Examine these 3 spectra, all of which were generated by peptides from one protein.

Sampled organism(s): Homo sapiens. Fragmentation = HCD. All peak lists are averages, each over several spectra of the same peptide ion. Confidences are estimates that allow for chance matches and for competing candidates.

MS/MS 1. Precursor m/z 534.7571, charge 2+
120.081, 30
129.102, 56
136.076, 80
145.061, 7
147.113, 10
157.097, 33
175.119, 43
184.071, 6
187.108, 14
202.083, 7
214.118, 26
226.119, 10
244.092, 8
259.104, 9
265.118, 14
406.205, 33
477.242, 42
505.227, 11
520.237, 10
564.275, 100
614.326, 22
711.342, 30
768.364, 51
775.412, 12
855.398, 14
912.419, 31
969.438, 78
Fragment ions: {"y1 +R": 175.119, "y4 +SSG": 406.205, "y5 +A": 477.242, "y6 +S": 564.275, "y7 +F": 711.342, "y8 +G": 768.364, "y9 +S": 855.398, "y10 +G": 912.419, "y11 +G": 969.438, "b2 +VG": 157.097, "b3 +G": 214.118, "a2": 129.102, "int GS": 145.061, "int GGS-H2O": 184.071, "int GGS": 202.083, "int GGSG": 259.104, "F immonium": 120.081}
Call: VGGSGFSASSGR, 0.99

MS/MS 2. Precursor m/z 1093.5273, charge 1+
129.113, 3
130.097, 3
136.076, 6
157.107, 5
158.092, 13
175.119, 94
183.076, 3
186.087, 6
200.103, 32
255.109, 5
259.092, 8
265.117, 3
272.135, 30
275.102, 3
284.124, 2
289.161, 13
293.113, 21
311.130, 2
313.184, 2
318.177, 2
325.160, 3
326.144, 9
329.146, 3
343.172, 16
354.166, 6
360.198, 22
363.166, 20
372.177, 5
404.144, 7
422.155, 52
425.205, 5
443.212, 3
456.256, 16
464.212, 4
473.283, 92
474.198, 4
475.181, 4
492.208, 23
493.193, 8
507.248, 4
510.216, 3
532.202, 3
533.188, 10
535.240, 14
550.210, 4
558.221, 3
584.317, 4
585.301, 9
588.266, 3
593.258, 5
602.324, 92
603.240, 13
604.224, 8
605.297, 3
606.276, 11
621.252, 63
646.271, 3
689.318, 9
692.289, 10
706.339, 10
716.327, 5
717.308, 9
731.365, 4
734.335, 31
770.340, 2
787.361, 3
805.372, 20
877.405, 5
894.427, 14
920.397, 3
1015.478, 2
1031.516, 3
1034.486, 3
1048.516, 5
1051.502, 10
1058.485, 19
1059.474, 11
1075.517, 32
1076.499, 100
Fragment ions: {"y1 +R": 175.119, "y2 +N": 289.161, "y3 +A": 360.198, "y4 +I": 473.283, "y5 +E": 602.324, "y6 +E": 731.365, "y7 +Y": 894.427, "b2 +AQ": 200.103, "b3 +Y": 363.166, "b4 +E": 492.208, "b5 +E": 621.252, "b6 +I": 734.335, "b7 +A": 805.372, "y1-H2O": 157.107, "y4-NH3": 456.256, "y5-H2O": 584.317, "y5-NH3": 585.301, "y7-NH3": 877.405, "b4-H2O": 474.198, "b4-NH3": 475.181, "b5-H2O": 603.240, "b5-NH3": 604.224, "b6-H2O": 716.327, "b6-NH3": 717.308, "b7-H2O": 787.361, "a4": 464.212, "a5": 593.258, "a6": 706.339, "precursor-H2O": 1075.517, "precursor-NH3": 1076.499, "int AN-CO": 158.092, "int AN": 186.087, "int EE": 259.092, "int YE-CO": 265.117, "int YE-H2O": 275.102, "int YE": 293.113, "int EEI-H2O": 354.166, "int EEI": 372.177, "int YEE-H2O": 404.144, "int YEE": 422.155, "int EEIA": 443.212, "int YEEI": 535.240, "int QYEE": 550.210, "R immonium": 129.113, "Y immonium": 136.076}
Call: AQYEEIANR, 0.99

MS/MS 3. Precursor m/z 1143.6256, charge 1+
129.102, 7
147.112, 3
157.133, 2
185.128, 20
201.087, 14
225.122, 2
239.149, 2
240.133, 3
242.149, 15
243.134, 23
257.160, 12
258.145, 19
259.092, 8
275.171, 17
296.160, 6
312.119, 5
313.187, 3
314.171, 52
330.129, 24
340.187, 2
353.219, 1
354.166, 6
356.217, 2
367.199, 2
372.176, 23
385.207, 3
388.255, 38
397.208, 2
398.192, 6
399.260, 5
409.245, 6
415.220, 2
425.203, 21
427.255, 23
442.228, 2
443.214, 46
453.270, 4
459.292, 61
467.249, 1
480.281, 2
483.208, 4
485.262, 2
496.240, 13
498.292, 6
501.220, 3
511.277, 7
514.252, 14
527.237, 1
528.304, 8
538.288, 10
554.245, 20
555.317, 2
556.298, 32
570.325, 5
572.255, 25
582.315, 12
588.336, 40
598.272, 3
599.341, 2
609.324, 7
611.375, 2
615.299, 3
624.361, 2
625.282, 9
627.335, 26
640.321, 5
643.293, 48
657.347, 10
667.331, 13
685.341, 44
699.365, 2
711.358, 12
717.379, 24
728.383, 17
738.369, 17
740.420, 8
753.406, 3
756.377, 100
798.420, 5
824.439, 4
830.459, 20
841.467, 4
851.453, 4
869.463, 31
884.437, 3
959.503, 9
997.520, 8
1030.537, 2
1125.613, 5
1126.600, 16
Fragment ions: {"y1 +K": 147.112, "y2 +Q": 275.171, "y3 +L": 388.255, "y4 +A": 459.292, "y5 +E": 588.336, "y6 +E": 717.379, "y7 +L": 830.459, "y8 +E": 959.503, "y9 +A": 1030.537, "b2 +LA": 185.128, "b3 +E": 314.171, "b4 +L": 427.255, "b5 +E": 556.298, "b6 +E": 685.341, "b7 +A": 756.377, "b8 +L": 869.463, "b9 +Q": 997.520, "y1-H2O": 129.102, "y2-H2O": 257.160, "y5-H2O": 570.325, "y6-H2O": 699.365, "b5-H2O": 538.288, "b6-H2O": 667.331, "b7-H2O": 738.369, "b8-H2O": 851.453, "a2": 157.133, "a4": 399.260, "a5": 528.304, "a6": 657.347, "a7": 728.383, "a8": 841.467, "precursor-H2O": 1125.613, "precursor-NH3": 1126.600, "int AE": 201.087, "int EL-H2O": 225.122, "int LQ": 242.149, "int EL": 243.134, "int EE": 259.092, "int EEA-H2O": 312.119, "int ALQ": 313.187, "int EEA": 330.129, "int ELE-H2O": 354.166, "int ELE": 372.176, "int EALQ": 442.228, "int AELE": 443.214, "int ELEE": 501.220}
Call: LAELEEALQK, 0.99

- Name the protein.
  Keratin, type II cytoskeletal 5 (KRT5, P13647).

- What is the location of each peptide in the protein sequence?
  AQYEEIANR (344-352), LAELEEALQK (432-441), VGGSGFSASSGR (548-559).

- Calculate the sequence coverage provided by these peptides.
  They cover 31 of 590 residues (5%).